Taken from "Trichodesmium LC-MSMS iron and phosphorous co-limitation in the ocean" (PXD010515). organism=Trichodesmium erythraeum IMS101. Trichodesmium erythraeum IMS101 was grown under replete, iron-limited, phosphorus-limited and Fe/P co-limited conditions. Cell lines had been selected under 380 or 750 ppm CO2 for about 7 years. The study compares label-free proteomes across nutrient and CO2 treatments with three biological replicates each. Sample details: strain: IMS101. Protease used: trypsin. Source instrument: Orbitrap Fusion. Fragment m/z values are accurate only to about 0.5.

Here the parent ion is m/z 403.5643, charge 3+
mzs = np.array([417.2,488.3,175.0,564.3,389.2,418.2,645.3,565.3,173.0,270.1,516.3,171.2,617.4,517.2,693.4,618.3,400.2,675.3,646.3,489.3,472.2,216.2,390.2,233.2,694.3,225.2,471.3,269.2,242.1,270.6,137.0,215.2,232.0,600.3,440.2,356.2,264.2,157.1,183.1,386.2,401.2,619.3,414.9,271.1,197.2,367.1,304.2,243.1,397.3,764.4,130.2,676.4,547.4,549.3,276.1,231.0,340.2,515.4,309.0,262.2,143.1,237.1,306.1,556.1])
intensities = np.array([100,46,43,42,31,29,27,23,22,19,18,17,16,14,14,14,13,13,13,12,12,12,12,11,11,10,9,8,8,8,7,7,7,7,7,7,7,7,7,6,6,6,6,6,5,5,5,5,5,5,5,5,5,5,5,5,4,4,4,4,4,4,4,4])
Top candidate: RLFVEFLER [almost certain]
Modified residues: none
Formula: C57H89N15O14
Precursor error: -0.2 ppm
Share of listed intensity explained: 44%
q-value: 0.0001
Protein match: Magnesium-protoporphyrin IX monomethyl ester [oxidative] cyclase (acsF, Q118B4)
Protein positions: 85-93
Ion assignments:
mz,ion
417.2,y3 or b3
175.0,y1
564.3,y4
389.2,a3
645.3,b5
270.1,b2
516.3,b4
693.4,y5
400.2,b3-17 or y3-17
675.3,y5-18
646.3,b5 M+1
242.1,a2
157.1,y1-18
304.2,y2
676.4,y5-18 M+1